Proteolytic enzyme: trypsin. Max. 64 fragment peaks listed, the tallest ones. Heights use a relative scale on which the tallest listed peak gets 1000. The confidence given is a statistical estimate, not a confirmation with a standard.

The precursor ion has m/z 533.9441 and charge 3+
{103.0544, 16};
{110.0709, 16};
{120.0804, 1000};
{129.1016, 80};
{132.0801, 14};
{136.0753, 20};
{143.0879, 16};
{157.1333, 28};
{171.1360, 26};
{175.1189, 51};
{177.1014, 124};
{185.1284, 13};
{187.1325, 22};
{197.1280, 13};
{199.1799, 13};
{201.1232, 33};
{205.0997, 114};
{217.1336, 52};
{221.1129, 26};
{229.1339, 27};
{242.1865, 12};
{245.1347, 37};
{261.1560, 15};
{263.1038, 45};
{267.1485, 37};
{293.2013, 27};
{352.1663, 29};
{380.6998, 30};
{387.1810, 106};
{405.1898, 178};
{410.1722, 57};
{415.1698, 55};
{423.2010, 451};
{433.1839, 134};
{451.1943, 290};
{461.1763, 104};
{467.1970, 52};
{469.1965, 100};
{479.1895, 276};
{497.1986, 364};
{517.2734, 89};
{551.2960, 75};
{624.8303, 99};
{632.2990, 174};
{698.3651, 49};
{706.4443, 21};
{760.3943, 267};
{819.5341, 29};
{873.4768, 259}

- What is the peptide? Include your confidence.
  FGFFDILKDENVR
Posterior probability: 99%

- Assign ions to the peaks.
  [(175.1189, "y1"), (517.2734, "y4"), (632.2990, "y5"), (760.3943, "y6"), (380.6998, "y6^2"), (873.4768, "y7"), (551.2960, "y9^2"), (624.8303, "y10^2"), (698.3651, "y11^2"), (205.0997, "b2"), (352.1663, "b3"), (177.1014, "a2"), (242.1865, "int(LK)"), (263.1038, "int(FD)"), (410.1722, "int(FFD)"), (120.0804, "immonium F")]